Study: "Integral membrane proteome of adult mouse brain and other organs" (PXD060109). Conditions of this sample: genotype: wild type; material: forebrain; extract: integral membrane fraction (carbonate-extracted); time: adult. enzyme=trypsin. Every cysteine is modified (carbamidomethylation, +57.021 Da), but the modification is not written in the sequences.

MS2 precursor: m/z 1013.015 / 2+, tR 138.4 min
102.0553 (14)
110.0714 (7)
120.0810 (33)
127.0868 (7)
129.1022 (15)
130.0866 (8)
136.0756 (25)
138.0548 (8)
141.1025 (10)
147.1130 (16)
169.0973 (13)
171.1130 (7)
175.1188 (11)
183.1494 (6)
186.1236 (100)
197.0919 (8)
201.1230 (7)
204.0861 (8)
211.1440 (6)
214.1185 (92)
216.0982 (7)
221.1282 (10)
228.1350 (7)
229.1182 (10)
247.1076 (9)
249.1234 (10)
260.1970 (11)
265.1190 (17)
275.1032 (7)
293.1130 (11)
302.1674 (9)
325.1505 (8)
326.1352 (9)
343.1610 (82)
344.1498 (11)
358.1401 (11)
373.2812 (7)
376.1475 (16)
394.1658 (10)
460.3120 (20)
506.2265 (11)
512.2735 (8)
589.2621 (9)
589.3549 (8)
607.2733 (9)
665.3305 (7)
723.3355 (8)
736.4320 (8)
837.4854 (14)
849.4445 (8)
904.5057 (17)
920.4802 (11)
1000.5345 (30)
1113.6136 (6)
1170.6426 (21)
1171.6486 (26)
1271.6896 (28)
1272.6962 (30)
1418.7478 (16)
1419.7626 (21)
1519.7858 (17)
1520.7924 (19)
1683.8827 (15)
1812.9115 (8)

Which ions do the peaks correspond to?
* 186.1236 = a2
* 214.1185 = b2
* 343.1610 = b3
* 120.0810 = imm F
* 1000.5345 = y8
* 1272.6962 = y11 13C
* 1271.6896 = y11
* 1171.6486 = y10 13C
* 136.0756 = imm Y
* 1419.7626 = y12 13C
* 1170.6426 = y10
* 460.3120 = y4
* 265.1190 = int. YT
* 1418.7478 = y12
* 147.1130 = y1
* 129.1022 = y1-H2O
* 102.0553 = imm E
* 260.1970 = y2
* 293.1130 = int. EY
* 506.2265 = b4
* 249.1234 = int. TF
* 229.1182 = int. VE
* 221.1282 = int. TF-CO
* 247.1076 = int. YT-H2O
* 326.1352 = b3-NH3
* 589.2621 = b5-H2O
* 607.2733 = b5
* 197.0919 = b2-NH3
* 589.3549 = y5
* 130.0866 = y1-NH3
* 325.1505 = b3-H2O
* 201.1230 = int. SL
* 171.1130 = int. GI
* 275.1032 = int. EY-H2O
* 373.2812 = y3
* 1113.6136 = y9

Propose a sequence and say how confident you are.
{"NVEYTFTGIYTFESLIK": "very high"}